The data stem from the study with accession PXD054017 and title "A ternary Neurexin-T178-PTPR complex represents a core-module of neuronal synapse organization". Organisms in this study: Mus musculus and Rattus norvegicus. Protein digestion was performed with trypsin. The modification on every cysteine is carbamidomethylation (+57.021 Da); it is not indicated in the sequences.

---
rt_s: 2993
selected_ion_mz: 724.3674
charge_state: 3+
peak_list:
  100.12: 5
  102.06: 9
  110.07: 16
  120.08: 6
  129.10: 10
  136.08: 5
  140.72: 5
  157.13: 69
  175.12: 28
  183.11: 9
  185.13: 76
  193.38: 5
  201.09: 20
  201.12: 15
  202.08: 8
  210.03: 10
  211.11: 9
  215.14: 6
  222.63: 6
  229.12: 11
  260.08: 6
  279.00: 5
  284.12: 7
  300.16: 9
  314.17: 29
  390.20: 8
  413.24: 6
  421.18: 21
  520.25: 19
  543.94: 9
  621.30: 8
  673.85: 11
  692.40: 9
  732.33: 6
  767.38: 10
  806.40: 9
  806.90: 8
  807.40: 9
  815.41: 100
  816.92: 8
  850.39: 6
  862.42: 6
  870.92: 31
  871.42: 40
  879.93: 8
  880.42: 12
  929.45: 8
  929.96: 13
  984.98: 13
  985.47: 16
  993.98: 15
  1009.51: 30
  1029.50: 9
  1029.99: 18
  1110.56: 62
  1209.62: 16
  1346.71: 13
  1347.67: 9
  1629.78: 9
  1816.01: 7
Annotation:
175.12,y(1) +R
692.40,y(5)
1009.51,y(8) +GME
1110.56,y(9) +T
1209.62,y(10) +V
1346.71,y(11) +H
673.85,y(11)^2
1629.78,y(14) +PGE
815.41,y(14)^2
879.93,y(15)^2 +E
929.45,y(16)^2 +V
993.98,y(17)^2 +Q(deam)
1029.50,y(18)^2 +A
185.13,b(2) +LA
314.17,b(3) +Q(deam)
413.24,b(4) +V
806.40,y(14)-H2O^2
806.90,y(14)-NH3^2
870.92,y(15)-H2O^2
871.42,y(15)-NH3^2
984.98,y(17)-H2O^2
985.47,y(17)-NH3^2
807.40,b(8)-H2O
157.13,a(2)
183.11,internal-VT-H2O
201.09,internal-AQ(deam)
201.12,internal-VT
229.12,internal-Q(deam)V
284.12,internal-EPG
300.16,internal-AQ(deam)V
421.18,internal-PGEH
520.25,internal-PGEHV
621.30,internal-PGEHVT
102.06,imm E
110.07,imm H
120.08,imm F
929.96,y(16)^2 M+1
Candidate: LAQ(deam)VEPGEHVTGMELEFKR
How sure: 99%
Lower-ranked matches: none close
Formula: C95H151N25O31S; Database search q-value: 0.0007; Order not shown by the fragments: P6-E8, G12-E14, L15-K18